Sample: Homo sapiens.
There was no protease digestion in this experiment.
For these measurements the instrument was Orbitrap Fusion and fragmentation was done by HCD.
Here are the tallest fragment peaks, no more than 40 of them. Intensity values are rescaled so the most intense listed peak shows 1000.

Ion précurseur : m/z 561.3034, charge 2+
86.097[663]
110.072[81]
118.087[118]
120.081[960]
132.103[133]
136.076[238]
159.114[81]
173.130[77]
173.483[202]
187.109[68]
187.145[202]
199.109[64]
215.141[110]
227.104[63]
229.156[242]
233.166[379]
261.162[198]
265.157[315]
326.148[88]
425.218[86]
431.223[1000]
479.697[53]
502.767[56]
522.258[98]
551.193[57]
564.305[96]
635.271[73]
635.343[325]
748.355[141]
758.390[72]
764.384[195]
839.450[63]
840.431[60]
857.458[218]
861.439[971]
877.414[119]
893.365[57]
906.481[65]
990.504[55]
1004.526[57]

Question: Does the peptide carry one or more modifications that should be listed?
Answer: Nope.

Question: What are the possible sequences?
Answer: SVFPNNVVFV 99%

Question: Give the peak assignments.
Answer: F immonium (120.081), y2 (265.157), b8 (857.458), y1 (118.087), int PNN (326.148), int PNNV (425.218), a2 (159.114), b7 (758.390), b2 (187.109), b8-H2O (839.450), b8-NH3 (840.431), b9 (1004.526)

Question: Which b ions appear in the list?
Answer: b2, b7, b8 and b9.

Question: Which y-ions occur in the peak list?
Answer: y1 and y2.

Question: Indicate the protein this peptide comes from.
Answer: 7SK snRNA methylphosphate capping enzyme (MEPCE, Q7L2J0), residues 547 to 556.